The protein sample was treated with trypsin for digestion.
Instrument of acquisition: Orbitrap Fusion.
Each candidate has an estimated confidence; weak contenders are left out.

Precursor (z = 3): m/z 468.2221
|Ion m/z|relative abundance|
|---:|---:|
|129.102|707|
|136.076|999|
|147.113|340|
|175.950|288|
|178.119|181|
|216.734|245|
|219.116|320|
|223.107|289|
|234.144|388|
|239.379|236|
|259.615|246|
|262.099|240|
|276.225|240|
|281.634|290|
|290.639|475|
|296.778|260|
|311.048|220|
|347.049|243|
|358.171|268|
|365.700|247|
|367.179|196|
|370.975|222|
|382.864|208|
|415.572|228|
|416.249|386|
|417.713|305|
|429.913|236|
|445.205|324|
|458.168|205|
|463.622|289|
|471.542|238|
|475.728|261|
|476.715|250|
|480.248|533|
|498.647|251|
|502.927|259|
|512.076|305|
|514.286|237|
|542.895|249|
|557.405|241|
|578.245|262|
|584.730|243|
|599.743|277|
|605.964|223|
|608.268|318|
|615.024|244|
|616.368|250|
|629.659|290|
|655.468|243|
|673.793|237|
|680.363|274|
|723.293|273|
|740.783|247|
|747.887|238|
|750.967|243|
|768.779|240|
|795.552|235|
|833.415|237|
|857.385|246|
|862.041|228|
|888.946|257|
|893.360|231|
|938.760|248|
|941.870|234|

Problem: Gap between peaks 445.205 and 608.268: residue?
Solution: The spacing of 163.063 matches tyrosine (Y), whose residue mass is 163.063.

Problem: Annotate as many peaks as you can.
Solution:
147.113  y_1+
234.144  y_2+
480.248  y_4+
680.363  y_6+
358.171  b_4+
445.205  b_5+
223.107  b_5++
608.268  b_6+
723.293  b_7+
129.102  y_1-H2O+
416.249  y_4-CH4SO+
616.368  y_6-CH4SO+
136.076  immonium Y

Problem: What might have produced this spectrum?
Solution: GKGDSYDSLM[Oxidation]VSK
Confidence in the match: 99%

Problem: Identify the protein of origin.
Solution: Enhancer of mRNA-decapping protein 4 C-terminal domain-containing protein (CHLRE_12g553100v5, A0A2K3D603), residues 107 to 119.

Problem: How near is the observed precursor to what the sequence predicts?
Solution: The theoretical value, m/z 468.2221, yields a relative error of -0.1 ppm.

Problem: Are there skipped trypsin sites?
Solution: Cleavage did not occur after K2; the total is 1.

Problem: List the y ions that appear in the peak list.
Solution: y1, y2, y4 and y6.